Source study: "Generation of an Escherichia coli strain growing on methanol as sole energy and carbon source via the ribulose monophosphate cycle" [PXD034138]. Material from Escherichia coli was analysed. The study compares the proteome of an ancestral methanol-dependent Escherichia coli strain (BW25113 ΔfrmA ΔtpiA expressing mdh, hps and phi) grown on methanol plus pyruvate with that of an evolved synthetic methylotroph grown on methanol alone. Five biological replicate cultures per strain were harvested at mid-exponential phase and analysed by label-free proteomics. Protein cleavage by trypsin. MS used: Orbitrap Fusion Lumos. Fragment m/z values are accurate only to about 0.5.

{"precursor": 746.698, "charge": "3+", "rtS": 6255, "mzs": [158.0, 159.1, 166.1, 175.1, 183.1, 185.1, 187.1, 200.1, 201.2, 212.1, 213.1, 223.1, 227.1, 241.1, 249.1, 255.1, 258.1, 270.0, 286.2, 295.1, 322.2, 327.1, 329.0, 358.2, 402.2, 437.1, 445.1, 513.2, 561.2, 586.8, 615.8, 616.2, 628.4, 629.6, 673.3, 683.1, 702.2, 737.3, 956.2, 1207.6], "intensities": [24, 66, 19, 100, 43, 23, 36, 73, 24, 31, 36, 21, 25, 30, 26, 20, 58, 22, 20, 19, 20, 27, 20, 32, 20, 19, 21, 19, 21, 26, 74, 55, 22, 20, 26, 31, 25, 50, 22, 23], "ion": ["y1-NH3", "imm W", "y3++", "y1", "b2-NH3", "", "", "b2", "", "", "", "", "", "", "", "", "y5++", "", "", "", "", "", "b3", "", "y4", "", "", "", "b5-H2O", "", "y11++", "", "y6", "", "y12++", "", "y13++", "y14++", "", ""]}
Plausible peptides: {"AQESYWAGN(+0.98)STREELLAVGR": 0.95}
Mods: deamidation on N9; Formula: C96H148N28O34; Monoisotopic mass: 2237.0713 Da; Bonds covered: 11 of 19; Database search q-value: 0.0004; From protein: 5-methyltetrahydropteroyltriglutamate--homocysteine methyltransferase (metE, Q8X8L5); Position in protein: 22-41; Species: Escherichia coli; Residues whose order the peaks leave open: A1-Q2, S4-W6, S10-E14, V18-G19